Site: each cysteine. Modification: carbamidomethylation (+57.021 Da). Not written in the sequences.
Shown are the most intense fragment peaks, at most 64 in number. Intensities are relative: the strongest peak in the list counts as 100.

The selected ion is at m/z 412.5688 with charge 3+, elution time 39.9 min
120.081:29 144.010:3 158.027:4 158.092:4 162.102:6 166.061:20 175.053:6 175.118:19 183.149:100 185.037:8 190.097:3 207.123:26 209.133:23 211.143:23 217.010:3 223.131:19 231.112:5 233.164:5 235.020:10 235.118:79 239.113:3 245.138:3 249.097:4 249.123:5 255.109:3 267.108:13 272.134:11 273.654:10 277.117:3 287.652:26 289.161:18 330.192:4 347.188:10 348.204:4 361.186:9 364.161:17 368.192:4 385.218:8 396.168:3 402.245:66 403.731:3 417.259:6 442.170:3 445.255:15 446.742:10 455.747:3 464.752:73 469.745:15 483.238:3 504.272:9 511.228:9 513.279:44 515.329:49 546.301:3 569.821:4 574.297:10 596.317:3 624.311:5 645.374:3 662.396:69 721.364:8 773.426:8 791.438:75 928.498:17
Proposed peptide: PLPHEFILNR 99%
Modified residues: none
Error: +1.9 ppm
Matched intensity: 84%
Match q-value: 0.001
Cleavage: one end was not made by the enzyme
Marked peaks: y1 +R = 175.118, y2 +N = 289.161, y3 +L = 402.245, y4 +I = 515.329, y5 +F = 662.396, y6 +E = 791.438, y7 +H = 928.498, y7++ = 464.752, y8++ +P = 513.279, y9++ +L = 569.821, b2 +PL = 211.143, b4 +PH = 445.255, b4++ = 223.131, b5 +E = 574.297, b5++ = 287.652, b6 +F = 721.364, b6++ = 361.186, y1-NH3 = 158.092, y2-NH3 = 272.134, y3-NH3 = 385.218, y5-NH3 = 645.374, y6-H2O = 773.426, y7-H2O++ = 455.747, y8-H2O++ = 504.272, a2 = 183.149, a4 = 417.259, a5 = 546.301, internal PH-CO = 207.123, internal PH = 235.118, internal HE-CO = 239.113, internal HE-H2O = 249.097, internal EF-CO = 249.123, internal HE = 267.108, internal EF = 277.117, internal LPH = 348.204, internal PHE = 364.161, internal PHEF = 511.228, internal PHEFI = 624.311, immonium F = 120.081

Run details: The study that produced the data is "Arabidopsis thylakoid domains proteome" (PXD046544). The sample comes from Arabidopsis thaliana. Thylakoids from rosettes solubilised with digitonin, fractions pelleted by differential centrifugation; short SDS-PAGE, in-gel trypsin digestion; C18 nanoLC 60 min gradient, Q Exactive HF data-dependent MS/MS, iRT peptides spiked. Sample conditions: strain: Col-0; genotype: wild type; material: thylakoid stroma lamellae fraction. Digestion was done with trypsin. Precursor fragmentation: HCD.